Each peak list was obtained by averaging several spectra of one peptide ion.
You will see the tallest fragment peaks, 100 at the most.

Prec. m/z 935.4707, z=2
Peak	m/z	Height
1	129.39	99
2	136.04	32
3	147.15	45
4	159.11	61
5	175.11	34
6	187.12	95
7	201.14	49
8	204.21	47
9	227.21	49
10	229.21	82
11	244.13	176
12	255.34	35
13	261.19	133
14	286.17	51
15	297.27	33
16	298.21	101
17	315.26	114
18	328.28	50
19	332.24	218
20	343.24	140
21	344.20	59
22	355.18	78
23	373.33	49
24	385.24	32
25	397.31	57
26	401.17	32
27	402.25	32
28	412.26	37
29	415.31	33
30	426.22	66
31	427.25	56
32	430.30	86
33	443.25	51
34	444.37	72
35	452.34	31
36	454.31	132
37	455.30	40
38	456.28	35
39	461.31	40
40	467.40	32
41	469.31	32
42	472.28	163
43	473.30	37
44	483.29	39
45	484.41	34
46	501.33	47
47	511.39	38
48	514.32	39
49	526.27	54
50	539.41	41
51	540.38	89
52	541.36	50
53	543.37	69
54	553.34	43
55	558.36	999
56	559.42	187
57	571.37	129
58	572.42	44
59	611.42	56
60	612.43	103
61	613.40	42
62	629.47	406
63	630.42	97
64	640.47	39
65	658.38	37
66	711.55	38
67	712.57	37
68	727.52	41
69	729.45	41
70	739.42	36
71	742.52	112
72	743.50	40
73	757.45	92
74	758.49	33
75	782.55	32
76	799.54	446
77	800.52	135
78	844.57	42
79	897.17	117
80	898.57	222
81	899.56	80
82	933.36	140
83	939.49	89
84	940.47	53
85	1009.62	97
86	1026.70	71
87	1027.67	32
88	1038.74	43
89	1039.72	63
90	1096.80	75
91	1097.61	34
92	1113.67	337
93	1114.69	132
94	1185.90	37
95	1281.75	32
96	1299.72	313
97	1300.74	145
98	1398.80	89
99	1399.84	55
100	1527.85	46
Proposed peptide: GADVEVWSQVGLAPEAGGK 99%
PTMs: none
Formula: C82H128N22O28
Theoretical neutral mass: 1868.9268 Da
Intensity explained: 71%
Bonds covered: 16 of 18
Residues the ladder does not order: G1-D3
What each peak is: 558.36 -> y6, 799.54 -> y9, 629.47 -> y7, 1113.67 -> y12, 1299.72 -> y13, 898.57 -> y10, 332.24 -> y4, 559.42 -> y6 iso1, 244.13 -> b3, 472.28 -> b5, 1300.74 -> y13 iso1, 343.24 -> b4, 800.52 -> y9 iso1, 261.19 -> y3, 1114.69 -> y12 iso1, 454.31 -> b5-H2O, 571.37 -> b6, 315.26 -> a4 or y4-NH3, 742.52 -> y8, 612.43 -> y7-NH3, 630.42 -> y7 iso1, 1009.62 -> y11-NH3, 187.12 -> y2-NH3, 757.45 -> b7, 1398.80 -> y14, 540.38 -> y6-H2O, 899.56 -> y10 iso1, 1026.70 -> y11, 543.37 -> a6, 159.11 -> imm W, 611.42 -> y7-H2O, 1399.84 -> y14 iso1, 443.25 -> y5-H2O, 204.21 -> y2, 1527.85 -> y15, 147.15 -> y1, 572.42 -> b6 iso1, 553.34 -> b6-H2O, 844.57 -> b8, 613.40 -> y7-NH3 iso1, 729.45 -> a7, 461.31 -> y5, 455.30 -> b5-H2O iso1, 743.50 -> y8 iso1, 473.30 -> b5 iso1, 739.42 -> b7-H2O, 758.49 -> b7 iso1, 1027.67 -> y11 iso1, 782.55 -> y9-NH3, 1281.75 -> y13-H2O

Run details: Origin (species): Zea mays. The peptide ions were fragmented by HCD. Low-resolution MS/MS; allow 0.5 m/z on fragment masses.